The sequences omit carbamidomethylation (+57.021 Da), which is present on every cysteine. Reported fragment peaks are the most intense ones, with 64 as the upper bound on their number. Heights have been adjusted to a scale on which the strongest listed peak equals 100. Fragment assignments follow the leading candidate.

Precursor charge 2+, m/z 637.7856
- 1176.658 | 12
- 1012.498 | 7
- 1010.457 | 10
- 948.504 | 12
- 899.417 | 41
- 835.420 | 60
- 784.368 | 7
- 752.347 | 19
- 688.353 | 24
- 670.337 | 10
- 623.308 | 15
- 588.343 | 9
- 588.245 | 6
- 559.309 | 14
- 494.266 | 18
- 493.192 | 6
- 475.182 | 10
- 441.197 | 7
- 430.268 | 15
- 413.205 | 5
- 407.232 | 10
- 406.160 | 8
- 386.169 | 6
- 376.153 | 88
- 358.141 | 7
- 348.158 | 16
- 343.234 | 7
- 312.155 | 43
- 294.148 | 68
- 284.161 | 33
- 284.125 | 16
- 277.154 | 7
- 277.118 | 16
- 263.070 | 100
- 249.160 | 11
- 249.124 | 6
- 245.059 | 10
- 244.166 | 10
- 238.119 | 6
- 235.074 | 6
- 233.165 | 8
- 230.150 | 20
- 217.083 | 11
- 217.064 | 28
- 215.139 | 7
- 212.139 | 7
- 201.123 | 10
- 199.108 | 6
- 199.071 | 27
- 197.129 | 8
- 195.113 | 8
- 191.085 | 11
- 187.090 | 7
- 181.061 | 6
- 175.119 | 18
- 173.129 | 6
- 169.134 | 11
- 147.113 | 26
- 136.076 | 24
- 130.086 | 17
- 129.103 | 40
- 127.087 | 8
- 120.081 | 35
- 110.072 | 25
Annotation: 147.113: y1 +K; 294.148: y2 +M(ox); 407.232: y3 +I; 494.266: y4 +S; 623.308: y5 +E; 312.155: y5++; 752.347: y6 +E; 899.417: y7 +F; 1012.498: y8 +I; 263.070: b2 +M(ox)D; 376.153: b3 +I; 129.103: y1-H2O; 130.086: y1-NH3; 230.150: y2-CH4SO; 277.118: y2-NH3; 343.234: y3-CH4SO; 430.268: y4-CH4SO; 559.309: y5-CH4SO; 688.353: y6-CH4SO; 835.420: y7-CH4SO; 948.504: y8-CH4SO; 199.071: b2-CH4SO; 245.059: b2-H2O; 358.141: b3-H2O; 235.074: a2; 348.158: a3; 173.129: SI-CO internal; 201.123: SI internal; 217.083: ES internal; 406.160: FEE internal; 493.192: FEES internal; 120.081: F immonium
Possible identities: {"M(ox)DIFEESIM(ox)K": 0.99}
PTMs: oxidation on M1 and oxidation on M9
Calculated monoisotopic mass: 1273.5570 Da
Error: -0.3 ppm
Intensity explained: 70%
Bonds covered: 8 of 9
Protein's organism: Spodoptera frugiperda

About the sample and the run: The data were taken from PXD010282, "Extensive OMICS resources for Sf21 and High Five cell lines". The study's record names Spodoptera frugiperda and Trichoplusia ni. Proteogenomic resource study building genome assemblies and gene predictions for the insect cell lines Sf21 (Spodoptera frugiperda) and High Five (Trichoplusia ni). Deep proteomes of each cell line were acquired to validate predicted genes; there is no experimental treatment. The peptides come from proteins digested with trypsin. Processing: isotope clusters collapsed and converted to charge 1; other peaks left as measured.